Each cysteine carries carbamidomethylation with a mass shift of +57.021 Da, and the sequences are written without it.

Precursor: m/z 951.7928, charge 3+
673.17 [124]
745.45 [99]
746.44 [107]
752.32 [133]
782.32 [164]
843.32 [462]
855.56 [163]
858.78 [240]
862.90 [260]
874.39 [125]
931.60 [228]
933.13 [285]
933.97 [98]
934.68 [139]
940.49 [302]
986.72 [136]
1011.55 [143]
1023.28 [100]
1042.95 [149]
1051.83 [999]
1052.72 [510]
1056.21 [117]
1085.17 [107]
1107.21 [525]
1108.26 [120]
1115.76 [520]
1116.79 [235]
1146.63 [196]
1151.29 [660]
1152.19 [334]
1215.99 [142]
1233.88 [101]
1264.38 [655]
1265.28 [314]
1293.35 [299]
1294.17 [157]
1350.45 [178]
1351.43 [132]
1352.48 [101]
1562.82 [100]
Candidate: GPDGPEAQGEEAEEITQEKINELLEK
Estimated probability: 90%
PTMs: none | Monoisotopic mass: 2852.3563 Da | Explained intensity: 50% | Backbone bonds with an ion: 10 of 25
What each peak is: 745.45 y(6) | 986.72 y(8) | 673.17 y(11)++ | 1023.28 y(17)++ | 1051.83 y(18)++ | 1151.29 y(20)++ | 1215.99 y(21)++ | 1264.38 y(22)++ | 843.32 y(22)+++ | 1350.45 y(24)++ | 933.13 y(25)+++ | 752.32 b(8) | 934.68 b(18)++ | 746.44 b(15)-H2O++ | 858.78 y(14)++ or y(7) | 1115.76 y(9) or y(19)++

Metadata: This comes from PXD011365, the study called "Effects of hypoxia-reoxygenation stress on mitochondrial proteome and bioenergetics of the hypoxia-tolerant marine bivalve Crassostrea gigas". The sample derives from Magallana gigas. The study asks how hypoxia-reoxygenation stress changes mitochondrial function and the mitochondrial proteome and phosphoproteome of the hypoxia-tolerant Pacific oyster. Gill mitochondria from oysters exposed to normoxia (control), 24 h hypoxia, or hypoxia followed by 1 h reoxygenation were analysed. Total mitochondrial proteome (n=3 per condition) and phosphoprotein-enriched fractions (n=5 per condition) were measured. Conditions of this sample: material: gill mitochondria; extract: phosphoprotein-enriched mitochondrial proteins. The digestion used trypsin. Fragment masses are of low resolution, good to about 0.5 m/z.